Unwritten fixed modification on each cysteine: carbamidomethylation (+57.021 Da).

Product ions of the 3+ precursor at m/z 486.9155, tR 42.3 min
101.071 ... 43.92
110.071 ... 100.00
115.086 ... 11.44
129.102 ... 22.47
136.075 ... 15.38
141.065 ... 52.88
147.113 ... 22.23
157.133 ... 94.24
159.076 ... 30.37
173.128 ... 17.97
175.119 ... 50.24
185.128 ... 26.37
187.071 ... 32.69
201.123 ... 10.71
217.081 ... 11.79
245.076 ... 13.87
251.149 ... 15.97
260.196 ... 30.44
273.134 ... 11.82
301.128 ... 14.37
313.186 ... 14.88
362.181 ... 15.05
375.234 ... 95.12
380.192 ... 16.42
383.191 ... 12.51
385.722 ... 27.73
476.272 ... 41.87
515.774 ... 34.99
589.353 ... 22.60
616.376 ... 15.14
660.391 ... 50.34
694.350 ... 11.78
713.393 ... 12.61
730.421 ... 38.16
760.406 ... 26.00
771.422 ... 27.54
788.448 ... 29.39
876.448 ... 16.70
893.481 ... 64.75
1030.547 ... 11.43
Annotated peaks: 110.071 H immonium, 375.234 y3, 893.481 y7, 175.119 y1, 101.071 Q immonium, 730.421 y6, 515.774 y8++, 187.071 b2, 159.076 a2, 173.128 internal-IS-CO, 876.448 y7-NH3, 380.192 internal-ELH, 251.149 internal-LH, 136.075 Y immonium, 616.376 y5, 362.181 internal-ELH-H2O, 301.128 internal-HY, 245.076 internal-DE, 713.393 y6-NH3, 273.134 internal-HY-CO, 217.081 internal-DE-CO, 694.350 y11++, 1030.547 y8, 201.123 internal-IS
First choice: ADELHYNQISLR
Match confidence: confident
Elemental formula: C63H99N19O21 | Theoretical neutral mass: 1457.7263 Da | Matched intensity: 58% | Bonds covered: 8 of 11 | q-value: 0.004 | Observed mass: 1457.725 Da | Cleavage: one end was not made by the enzyme | Residues whose order the peaks leave open: E3-L4, Q8-I9, S10-L11

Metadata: Proteolysis was carried out with trypsin. The measurements were made on Q Exactive.